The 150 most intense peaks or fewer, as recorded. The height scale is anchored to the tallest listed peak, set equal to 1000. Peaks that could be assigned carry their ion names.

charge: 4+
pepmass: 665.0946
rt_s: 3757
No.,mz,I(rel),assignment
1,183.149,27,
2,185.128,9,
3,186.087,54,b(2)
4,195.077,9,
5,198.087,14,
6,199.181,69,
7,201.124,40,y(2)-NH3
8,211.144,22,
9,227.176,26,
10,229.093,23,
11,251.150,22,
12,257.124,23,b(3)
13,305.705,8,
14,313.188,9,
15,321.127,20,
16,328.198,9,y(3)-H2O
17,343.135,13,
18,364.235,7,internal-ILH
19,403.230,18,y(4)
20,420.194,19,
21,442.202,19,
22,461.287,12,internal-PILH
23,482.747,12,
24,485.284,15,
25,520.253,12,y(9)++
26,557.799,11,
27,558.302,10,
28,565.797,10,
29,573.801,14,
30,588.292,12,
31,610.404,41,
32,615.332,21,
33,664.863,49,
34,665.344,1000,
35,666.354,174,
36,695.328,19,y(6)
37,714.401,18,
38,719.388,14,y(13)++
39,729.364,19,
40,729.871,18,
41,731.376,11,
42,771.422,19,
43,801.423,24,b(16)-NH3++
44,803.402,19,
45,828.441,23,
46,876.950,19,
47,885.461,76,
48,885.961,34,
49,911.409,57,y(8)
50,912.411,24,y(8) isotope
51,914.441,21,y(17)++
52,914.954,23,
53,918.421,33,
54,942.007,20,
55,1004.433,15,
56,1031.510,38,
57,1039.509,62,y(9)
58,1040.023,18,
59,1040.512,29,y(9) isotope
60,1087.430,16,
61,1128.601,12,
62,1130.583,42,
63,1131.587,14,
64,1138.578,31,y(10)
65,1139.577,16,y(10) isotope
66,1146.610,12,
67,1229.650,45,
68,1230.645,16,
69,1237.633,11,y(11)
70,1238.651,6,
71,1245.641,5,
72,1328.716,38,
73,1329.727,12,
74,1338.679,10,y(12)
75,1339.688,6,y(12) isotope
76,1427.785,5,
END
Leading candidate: NAAPILHLSGMDVTVVKTDYEGQAK (confidence 0.90)
Modified residues: none | Monoisotopic mass: 2656.3531 Da | Error: -1.4 ppm | Matched intensity: 18% | Protein: Acylglycerol kinase, mitochondrial (Agk, Q9ESW4) | Position in protein: 83-107 | Taxon: Mus musculus | Residues the ladder does not order: N1-A2, P4-L8, S9-D12, T18-D19, Y20-E21, G22-K25

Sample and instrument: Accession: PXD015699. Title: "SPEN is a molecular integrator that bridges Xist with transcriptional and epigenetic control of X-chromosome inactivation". The sample analysed here came from Mus musculus. Conditions of this sample: material: nuclear extract; extract: GFP-trap immunoprecipitate. The digest was prepared with trypsin. Instrument: Q Exactive HF-X, HCD.